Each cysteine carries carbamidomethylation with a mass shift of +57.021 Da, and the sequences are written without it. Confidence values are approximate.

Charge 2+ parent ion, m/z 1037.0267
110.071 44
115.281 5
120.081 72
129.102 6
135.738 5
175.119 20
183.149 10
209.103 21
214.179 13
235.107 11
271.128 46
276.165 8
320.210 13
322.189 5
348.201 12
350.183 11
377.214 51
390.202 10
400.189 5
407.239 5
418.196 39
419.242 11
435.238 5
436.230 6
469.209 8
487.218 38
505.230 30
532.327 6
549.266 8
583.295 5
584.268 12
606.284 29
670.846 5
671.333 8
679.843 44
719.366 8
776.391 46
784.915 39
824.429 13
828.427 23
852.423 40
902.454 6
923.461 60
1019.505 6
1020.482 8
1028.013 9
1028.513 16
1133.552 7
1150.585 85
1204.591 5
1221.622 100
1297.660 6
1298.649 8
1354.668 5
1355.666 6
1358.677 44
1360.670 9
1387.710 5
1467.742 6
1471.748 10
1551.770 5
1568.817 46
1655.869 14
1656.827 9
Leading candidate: [Formyl]-ELFSPLHALNFGIGGDTTR
Confidence: highly likely, 90%
Intensity explained: 88%
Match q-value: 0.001
Residues whose order the peaks leave open: E1-L2, L9-N10, G15-D16
Annotated peaks:
- 175.12: y(1) +R
- 276.17: y(2) +T
- 377.21: y(3) +T
- 549.27: y(5) +GD
- 606.28: y(6) +G
- 719.37: y(7) +I
- 776.39: y(8) +G
- 1221.62: y(12)
- 1358.68: y(13) +H
- 679.84: y(13)++
- 1471.75: y(14) +L
- 1568.82: y(15) +P
- 784.92: y(15)++
- 828.43: y(16)++ +S
- 271.13: b(2) +[Formyl]-EL
- 418.20: b(3) +F
- 505.23: b(4) +S
- 852.42: b(7) +PLH
- 923.46: b(8) +A
- 1150.59: b(10) +LN
- 1297.66: b(11) +F
- 1354.67: b(12) +G
- 1020.48: y(10)-NH3
- 1204.59: y(12)-NH3
- 670.85: y(13)-H2O++
- 671.33: y(13)-NH3++
- 400.19: b(3)-H2O
- 487.22: b(4)-H2O
- 584.27: b(5)-H2O
- 1133.55: b(10)-NH3
- 390.20: a(3)
- 824.43: a(7)
- 1028.01: precursor-H2O++
- 1028.51: precursor-NH3++
- 209.10: int(HA)
- 235.11: int(FS)
- 322.19: int(LHA)
- 348.20: int(PLH)
- 419.24: int(PLHA)
- 435.24: int(SPLH)
- 436.23: int(HALN)
- 532.33: int(PLHAL)
- 110.07: imm. H
- 120.08: imm. F
- 1355.67: b(12) isotope

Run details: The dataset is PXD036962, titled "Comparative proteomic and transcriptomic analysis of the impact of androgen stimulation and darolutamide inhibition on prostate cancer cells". The sample derives from Homo sapiens. The sample: strain: VCaP; material: prostate cancer cell line. The digestion used trypsin. Measured on Q Exactive Plus (HCD).